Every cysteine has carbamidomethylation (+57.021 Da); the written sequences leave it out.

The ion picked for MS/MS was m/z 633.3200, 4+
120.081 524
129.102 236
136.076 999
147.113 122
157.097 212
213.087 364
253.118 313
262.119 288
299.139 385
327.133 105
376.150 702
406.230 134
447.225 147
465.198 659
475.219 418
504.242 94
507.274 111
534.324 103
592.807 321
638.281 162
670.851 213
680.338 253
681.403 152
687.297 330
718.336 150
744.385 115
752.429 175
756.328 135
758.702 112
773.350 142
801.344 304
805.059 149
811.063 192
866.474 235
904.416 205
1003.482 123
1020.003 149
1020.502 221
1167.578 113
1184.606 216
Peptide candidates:
1. VGTSFPHESTFGVGNFNAFKSTAK, probability 90%
Modifications: none
Formula: C115H168N30O35
Monoisotopic mass: 2529.2288 Da
Precursor mass error: +8.7 ppm
Share of listed intensity explained: 43%
Protein match: Vasculin (GPBP1, Q86WP2)
Location: 234-257
Taxon: Homo sapiens
Precursor neutral mass: 2529.251 Da
Order not fixed by the main ion series: T3-F5, P6-T10, G12-V13, G14-N15, A18-F19, S21-A23
Explained peaks:
  120.08 imm F
  129.10 a(2)
  147.11 y(1)
  157.10 b(2)
  406.23 y(4)
  465.20 ESTF internal
  507.27 y(9)(2+)
  534.32 y(5)
  592.81 y(11)(2+)
  670.85 y(13)(2+)
  680.34 y(19)(3+)
  744.39 y(14)(2+)
  752.43 y(7)
  811.06 y(23)(3+)
  866.47 y(8)
  1020.00 y(19)(2+)
  1020.50 y(19)(2+) M+1
  1167.58 y(11)-17
  1184.61 y(11)

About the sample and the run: The sample originates from Homo sapiens. Enzyme used for proteolysis: trypsin. Ions fragmented via HCD.